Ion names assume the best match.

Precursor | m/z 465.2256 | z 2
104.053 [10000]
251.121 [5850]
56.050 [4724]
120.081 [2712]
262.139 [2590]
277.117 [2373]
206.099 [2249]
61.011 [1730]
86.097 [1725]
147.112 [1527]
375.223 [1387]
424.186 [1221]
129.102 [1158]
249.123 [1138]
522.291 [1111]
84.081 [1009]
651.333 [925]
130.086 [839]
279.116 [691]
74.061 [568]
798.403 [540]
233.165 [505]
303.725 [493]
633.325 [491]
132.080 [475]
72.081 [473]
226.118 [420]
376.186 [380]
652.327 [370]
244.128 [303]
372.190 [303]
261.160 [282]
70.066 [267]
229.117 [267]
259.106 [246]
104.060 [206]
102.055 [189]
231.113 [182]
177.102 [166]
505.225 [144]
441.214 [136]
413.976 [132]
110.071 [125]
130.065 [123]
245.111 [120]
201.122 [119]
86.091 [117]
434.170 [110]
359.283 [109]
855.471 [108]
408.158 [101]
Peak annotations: y1 +K at 147.11 | y2 +D at 262.14 | y3 +L at 375.22 | y4 +F at 522.29 | y5 +E at 651.33 | y6 +F at 798.40 | b2 +MF at 279.12 | b3 +E at 408.16 | y1-H2O at 129.10 | y1-NH3 at 130.09 | y2-H2O at 244.13 | y2-NH3 at 245.11 | y5-H2O at 633.33 | a2 at 251.12 | LD-CO internal at 201.12 | LD internal at 229.12 | FL-CO internal at 233.17 | FE-CO internal at 249.12 | FE-H2O internal at 259.11 | FL internal at 261.16 | FE internal at 277.12 | FLD internal at 376.19 | FEF internal at 424.19 | EFLD internal at 505.23 | immonium K-NH3 at 84.08 | immonium L/I at 86.10 | immonium E at 102.06 | immonium M at 104.05 | immonium F at 120.08
Peptide candidates:
1. MFEFLDK (very strong)
Elemental formula: C44H64N8O12S; Calculated monoisotopic mass: 928.4364 Da; Precursor error: +0.2 ppm; Matched intensity: 75%; Organism: Fructobacillus tropaeoli; Residues the ladder does not order: none

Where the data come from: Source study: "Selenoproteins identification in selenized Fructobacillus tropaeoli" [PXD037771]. Taxon: Fructobacillus tropaeoli. Recorded for this sample: strain: CRL 2034; material: cell-free extract; medium: MRSf; time: 24 h growth; extract: size-exclusion chromatography selenium peak fraction, trypsin digest. Proteins were subjected to digestion with trypsin. For these measurements the instrument was Q Exactive HF and fragmentation was done by HCD.